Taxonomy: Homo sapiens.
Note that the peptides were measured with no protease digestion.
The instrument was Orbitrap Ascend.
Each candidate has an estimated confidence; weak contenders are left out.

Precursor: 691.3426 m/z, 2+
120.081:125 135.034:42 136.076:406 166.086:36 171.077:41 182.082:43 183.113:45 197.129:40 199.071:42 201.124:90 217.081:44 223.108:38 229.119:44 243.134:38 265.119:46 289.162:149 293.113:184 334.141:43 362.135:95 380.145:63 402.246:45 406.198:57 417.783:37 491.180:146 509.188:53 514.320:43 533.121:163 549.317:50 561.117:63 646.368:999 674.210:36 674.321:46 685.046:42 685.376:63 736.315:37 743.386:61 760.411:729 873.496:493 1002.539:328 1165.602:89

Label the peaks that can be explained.
F immonium: 120.08
Y immonium: 136.08
b2-H2O: 199.07
b2: 217.08
EL internal: 243.13
YE-CO internal: 265.12
y2: 289.16
YE internal: 293.11
b3-H2O: 362.14
b3: 380.15
y3: 402.25
YEL internal: 406.20
b4-H2O: 491.18
b4: 509.19
y4: 549.32
y5: 646.37
b6: 736.32
y6-NH3: 743.39
y6: 760.41
y7: 873.50
y8: 1002.54
y9: 1165.60

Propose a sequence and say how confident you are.
1. ESYELNPFINR, 99%

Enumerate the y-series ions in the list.
y2, y3, y4, y5, y6, y7, y8 and y9.